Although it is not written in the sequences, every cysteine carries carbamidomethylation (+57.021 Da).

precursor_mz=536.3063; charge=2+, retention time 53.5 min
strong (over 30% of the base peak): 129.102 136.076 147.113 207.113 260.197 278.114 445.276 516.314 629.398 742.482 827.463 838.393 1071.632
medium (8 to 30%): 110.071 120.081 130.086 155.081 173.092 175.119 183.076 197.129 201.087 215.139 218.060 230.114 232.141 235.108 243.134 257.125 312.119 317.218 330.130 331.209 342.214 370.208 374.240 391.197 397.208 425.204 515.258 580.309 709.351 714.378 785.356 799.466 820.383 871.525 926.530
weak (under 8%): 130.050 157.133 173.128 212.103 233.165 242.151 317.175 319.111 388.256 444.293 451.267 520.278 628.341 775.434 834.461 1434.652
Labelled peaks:
129.102,y1-H2O
130.086,y1-NH3
147.113,y1
173.092,a2
183.076,b2-H2O
201.087,b2
242.151,int. IAG
257.125,int. AGAG
260.197,y2
312.119,b3-H2O
317.218,y3
330.130,b3
388.256,y4
425.204,b4-H2O
445.276,y5
516.314,y6
629.398,y7
742.482,y8
871.525,y9
Possible identities:
#1 EAEIIAGAGLK [99%]
Elemental formula: C47H82N12O16
Monoisotopic mass: 1070.5972 Da
Backbone bonds with an ion: 9 of 10
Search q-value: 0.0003
Apparently also in the isolation window: SFEEEYLR/2 at m/z 536.75, with y1 175.119, b2 235.108, y3 451.267, y4 580.309, y5 709.351, y6 838.393

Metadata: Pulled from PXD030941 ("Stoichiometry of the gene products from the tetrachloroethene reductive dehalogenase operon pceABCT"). Protein cleavage by trypsin. The peptides were measured on Orbitrap Exploris 480.